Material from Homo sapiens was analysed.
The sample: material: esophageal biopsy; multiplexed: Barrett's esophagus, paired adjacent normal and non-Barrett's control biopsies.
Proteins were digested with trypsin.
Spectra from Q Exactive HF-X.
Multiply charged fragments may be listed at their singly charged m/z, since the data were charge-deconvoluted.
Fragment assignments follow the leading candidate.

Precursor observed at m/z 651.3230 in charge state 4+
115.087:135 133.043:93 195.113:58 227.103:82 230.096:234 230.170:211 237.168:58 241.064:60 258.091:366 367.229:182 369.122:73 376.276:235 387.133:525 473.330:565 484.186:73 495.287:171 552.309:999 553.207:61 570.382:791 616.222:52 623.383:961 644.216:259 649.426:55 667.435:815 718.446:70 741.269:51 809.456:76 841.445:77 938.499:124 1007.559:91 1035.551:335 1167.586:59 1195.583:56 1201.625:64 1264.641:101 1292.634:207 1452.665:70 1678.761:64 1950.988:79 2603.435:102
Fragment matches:
mz,ion
133.043,a1
195.113,int(PP)
227.103,int(PE)
230.096,a2
230.170,tag ion
237.168,y2^2
258.091,b2
369.122,b3-H2O
376.276,y1
387.133,b3
473.330,y2
484.186,b4
570.382,y3
616.222,a5
644.216,b5
649.426,y4-H2O
667.435,y4
741.269,b6
809.456,int(PPPK[TMT6plex]C[Carbamidomethyl])
841.445,int(PK[TMT6plex]C[Carbamidomethyl]PE)
938.499,int(PPK[TMT6plex]C[Carbamidomethyl]PE)
1035.551,y7-H2O
1264.641,a9
1292.634,b9
1452.665,b10
1678.761,b12
Proposed sequence: C[Carbamidomethyl]PEPC[Carbamidomethyl]PPPK[TMT6plex]C[Carbamidomethyl]PEPC[Carbamidomethyl]PPPK[TMT6plex]
ID confidence: 99%
PTMs: carbamidomethylation on C1, carbamidomethylation on C5, a TMT 6/10/11-plex tag on K9, carbamidomethylation on C10, carbamidomethylation on C14 and a TMT 6/10/11-plex tag on K18 | Chemical formula: C108[13C]8H182N26[15N]2O31S4 | Calculated monoisotopic mass: 2601.2618 Da | Bonds covered: 12 of 17 | Precursor neutral mass: 2601.263 Da